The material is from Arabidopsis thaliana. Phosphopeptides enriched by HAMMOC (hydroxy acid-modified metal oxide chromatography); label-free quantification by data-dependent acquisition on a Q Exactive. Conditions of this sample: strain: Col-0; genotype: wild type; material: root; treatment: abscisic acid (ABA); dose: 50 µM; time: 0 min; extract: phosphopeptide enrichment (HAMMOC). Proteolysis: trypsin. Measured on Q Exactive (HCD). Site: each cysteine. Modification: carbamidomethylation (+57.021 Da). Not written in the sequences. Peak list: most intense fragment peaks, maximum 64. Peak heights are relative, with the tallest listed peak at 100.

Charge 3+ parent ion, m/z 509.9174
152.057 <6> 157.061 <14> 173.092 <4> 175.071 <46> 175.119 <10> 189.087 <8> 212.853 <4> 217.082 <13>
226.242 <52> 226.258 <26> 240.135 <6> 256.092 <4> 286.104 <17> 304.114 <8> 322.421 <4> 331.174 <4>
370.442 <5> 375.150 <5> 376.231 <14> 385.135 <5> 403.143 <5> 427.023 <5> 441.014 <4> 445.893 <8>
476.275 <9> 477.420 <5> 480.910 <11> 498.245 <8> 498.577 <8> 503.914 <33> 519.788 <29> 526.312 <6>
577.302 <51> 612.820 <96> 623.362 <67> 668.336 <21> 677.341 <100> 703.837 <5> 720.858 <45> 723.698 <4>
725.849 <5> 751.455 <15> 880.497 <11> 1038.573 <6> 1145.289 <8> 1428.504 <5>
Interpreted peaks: {"y1 +R": 175.119, "y4 +THI": 526.312, "y5 +P": 623.362, "y6 +K": 751.455, "y6²⁺": 376.231, "y7 +E": 880.497, "y8²⁺ +A": 476.275, "y9 +S": 1038.573, "y9²⁺": 519.788, "y10²⁺ +D": 577.302, "y11²⁺ +A": 612.820, "y12²⁺ +E": 677.341, "y13²⁺ +S": 720.858, "y13³⁺": 480.910, "b2 +SS": 175.071, "b3 +E": 304.114, "b4 +A": 375.150, "y12-H2O²⁺": 668.336, "b2-H2O": 157.061, "b3-H2O": 286.104, "precursor-H2O³⁺": 503.914, "internal-SE-CO": 189.087, "internal-SE": 217.082, "internal-SEAD": 403.143}
Leading candidate: SSEADSAEKPTHIR
Conf.: firm
Formula: C62H102N20O25
Error: -1.4 ppm
Explained intensity: 78%
Observed mass: 1526.730 Da
Residues the ladder does not order: T11-I13